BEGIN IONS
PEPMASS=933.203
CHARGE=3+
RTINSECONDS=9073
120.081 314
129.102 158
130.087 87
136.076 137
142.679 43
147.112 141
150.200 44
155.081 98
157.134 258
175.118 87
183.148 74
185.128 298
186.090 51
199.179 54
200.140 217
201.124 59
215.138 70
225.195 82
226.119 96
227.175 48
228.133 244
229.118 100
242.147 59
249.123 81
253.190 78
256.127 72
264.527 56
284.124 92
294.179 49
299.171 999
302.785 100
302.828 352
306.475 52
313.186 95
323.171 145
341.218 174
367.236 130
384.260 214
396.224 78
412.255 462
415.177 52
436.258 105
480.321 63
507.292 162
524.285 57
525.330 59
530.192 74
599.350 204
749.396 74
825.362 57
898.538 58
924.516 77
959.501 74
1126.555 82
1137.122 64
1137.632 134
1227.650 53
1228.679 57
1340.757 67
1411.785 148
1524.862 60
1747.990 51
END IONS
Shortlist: {"AINLLPPQLANQIAAGEVVERPASVVK": "fairly confident, 90%"}
Mods: none; Molecular formula: C125H213N35O37; Calculated monoisotopic mass: 2796.5862 Da; From protein: DNA mismatch repair protein MutL (mutL, B4F203)
Peak identities:
m/z 129.10: y1-18
m/z 130.09: y1-17
m/z 147.11: y1
m/z 157.13: a2
m/z 185.13: b2
m/z 256.13: int(PAS)
m/z 299.17: b3
m/z 313.19: int(QLA)
m/z 323.17: int(PPQ)
m/z 341.22: int(INL)
m/z 384.26: a4
m/z 412.26: b4
m/z 507.29: int(PPQLA)
m/z 524.29: int(PQLAN)
m/z 525.33: b5
m/z 1137.12: y22^2
m/z 1137.63: y22^2+i
m/z 1340.76: y13
m/z 1411.79: y14
m/z 1524.86: y15

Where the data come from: Species listed for the study: Candida albicans and Proteus mirabilis HI4320. Sample details: strain: HI4320; medium: KBM cell culture medium; treatment: none (unconditioned medium); time: 5 h. Proteolysis was carried out with trypsin. Instrument: Q Exactive HF.